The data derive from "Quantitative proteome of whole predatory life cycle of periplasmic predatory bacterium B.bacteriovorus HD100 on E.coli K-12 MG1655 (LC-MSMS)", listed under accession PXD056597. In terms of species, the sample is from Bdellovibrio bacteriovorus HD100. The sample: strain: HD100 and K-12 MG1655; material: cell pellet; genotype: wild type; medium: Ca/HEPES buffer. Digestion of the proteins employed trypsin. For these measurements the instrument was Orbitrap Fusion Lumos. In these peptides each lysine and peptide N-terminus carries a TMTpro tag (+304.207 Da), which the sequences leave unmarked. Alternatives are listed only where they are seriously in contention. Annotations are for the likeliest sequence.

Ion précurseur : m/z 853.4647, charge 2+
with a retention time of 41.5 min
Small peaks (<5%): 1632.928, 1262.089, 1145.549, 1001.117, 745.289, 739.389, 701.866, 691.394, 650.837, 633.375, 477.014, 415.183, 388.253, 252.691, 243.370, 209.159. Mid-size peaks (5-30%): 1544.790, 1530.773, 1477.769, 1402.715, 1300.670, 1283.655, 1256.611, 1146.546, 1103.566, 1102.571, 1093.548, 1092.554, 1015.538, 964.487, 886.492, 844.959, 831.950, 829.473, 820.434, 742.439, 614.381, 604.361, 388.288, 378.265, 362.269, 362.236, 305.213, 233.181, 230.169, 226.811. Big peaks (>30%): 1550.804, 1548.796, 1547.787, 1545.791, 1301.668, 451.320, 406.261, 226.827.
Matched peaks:
whole tag	305.21
a1	378.27
b1	406.26
internal PTSE	415.18
y1	451.32
b3	604.36
y2	614.38
y9^2	650.84
b4	691.39
y3	742.44
b5	820.43
y4	829.47
prec-NH3^2	844.96
y5	886.49
b7	964.49
y6	1015.54
b8	1092.55
y7	1102.57
y9	1300.67
Assignment: TPTSEGSQYK
Confidence in the match: 0.99
Mods: only the fixed ones
Chemical formula: C62[13C]14H122N14[15N]4O25
Theoretical neutral mass: 1704.9180 Da
Error: -1.8 ppm
Matched intensity: 41%
Bond coverage: 8 of 9
Organism: Bdellovibrio bacteriovorus
Observed mass: 1704.915 Da